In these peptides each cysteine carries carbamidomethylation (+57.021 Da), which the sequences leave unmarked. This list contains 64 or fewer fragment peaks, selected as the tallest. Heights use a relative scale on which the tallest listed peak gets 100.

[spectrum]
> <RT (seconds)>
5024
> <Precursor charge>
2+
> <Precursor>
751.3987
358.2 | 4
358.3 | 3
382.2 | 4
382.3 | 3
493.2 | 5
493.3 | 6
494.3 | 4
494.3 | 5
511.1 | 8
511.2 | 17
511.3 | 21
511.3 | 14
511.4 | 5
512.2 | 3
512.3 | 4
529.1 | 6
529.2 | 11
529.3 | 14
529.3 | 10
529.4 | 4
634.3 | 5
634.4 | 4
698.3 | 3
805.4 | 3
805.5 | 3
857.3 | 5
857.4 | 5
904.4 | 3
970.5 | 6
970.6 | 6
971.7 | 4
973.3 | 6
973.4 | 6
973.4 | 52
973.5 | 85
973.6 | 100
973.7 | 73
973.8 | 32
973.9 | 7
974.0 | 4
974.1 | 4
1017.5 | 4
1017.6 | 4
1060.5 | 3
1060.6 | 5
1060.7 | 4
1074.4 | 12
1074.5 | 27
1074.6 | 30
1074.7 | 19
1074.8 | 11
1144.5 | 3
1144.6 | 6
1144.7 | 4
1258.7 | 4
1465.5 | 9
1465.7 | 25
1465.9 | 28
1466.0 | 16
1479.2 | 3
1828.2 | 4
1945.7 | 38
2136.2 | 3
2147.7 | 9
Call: EANLTPLEYLNPK
P(correct): 0.99
Molecular formula: C68H108N16O22
Precursor mass error: +0.3 ppm
Explained intensity: 22%
Cleavages seen: 6 of 12
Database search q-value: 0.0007
Stretches of unproven order: E1-L4, P6-L7, Y9-L10, P12-K13
What each peak is: y8 at 973.6 | y9 at 1074.6 | b5-H2O at 511.3 | b5 at 529.3 | b10 at 1144.6 | y5 at 634.3 | y6 2+ at 382.2 | y3 at 358.2 | b11 at 1258.7

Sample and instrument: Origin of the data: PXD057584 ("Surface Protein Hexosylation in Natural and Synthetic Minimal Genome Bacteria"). Species in the dataset: Mycoplasmoides genitalium G37 and Mycoplasma mycoides subsp. capri str. GM12. The sample: strain: JCVI-Syn3A; material: membrane-enriched cell fraction; genotype: synthetic minimal genome; medium: SP4 medium with 3 mg/mL maltose; time: stationary phase; extract: trypsin/Lys-C digest, C18 cleanup. Digestion protease: trypsin. Data were collected on LTQ Orbitrap Velos Pro. The fragment scans are low resolution (about ±0.5 m/z).